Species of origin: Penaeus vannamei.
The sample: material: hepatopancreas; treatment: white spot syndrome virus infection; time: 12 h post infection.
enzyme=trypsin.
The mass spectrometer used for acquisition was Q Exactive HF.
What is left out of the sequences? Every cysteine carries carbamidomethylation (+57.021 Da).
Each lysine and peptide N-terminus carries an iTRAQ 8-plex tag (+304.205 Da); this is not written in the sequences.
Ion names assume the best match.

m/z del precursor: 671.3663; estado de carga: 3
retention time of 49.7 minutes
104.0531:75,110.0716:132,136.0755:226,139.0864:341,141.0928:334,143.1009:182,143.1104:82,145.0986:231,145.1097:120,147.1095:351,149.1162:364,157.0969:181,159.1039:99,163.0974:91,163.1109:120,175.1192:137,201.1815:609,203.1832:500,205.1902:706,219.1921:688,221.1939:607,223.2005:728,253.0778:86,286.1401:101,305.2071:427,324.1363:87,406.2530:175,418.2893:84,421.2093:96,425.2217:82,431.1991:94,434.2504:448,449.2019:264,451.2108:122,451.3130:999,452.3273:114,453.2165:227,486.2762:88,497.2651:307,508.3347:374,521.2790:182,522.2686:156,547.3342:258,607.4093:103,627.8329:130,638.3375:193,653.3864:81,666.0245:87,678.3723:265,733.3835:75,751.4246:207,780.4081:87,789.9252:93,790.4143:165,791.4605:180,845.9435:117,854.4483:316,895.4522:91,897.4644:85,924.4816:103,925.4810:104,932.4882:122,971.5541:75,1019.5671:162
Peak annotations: 451.3130 y1, 508.3347 y2, 971.5541 y6, 486.2762 y6++, 733.3835 y10++, 789.9252 y11++, 434.2504 b1, 547.3342 b2, 678.3723 b3, 791.4605 b4, 653.3864 y3-H2O, 854.4483 y5-H2O, 406.2530 a1, 104.0531 immonium M, 136.0755 immonium Y
ID: EIMLLDVNSYGK with a sodium ion in place of a proton (+21.982 Da) (unlocalised)
Probability: 90%
Runners-up: none found
Organism: Penaeus vannamei
Neutral mass: 2011.077 Da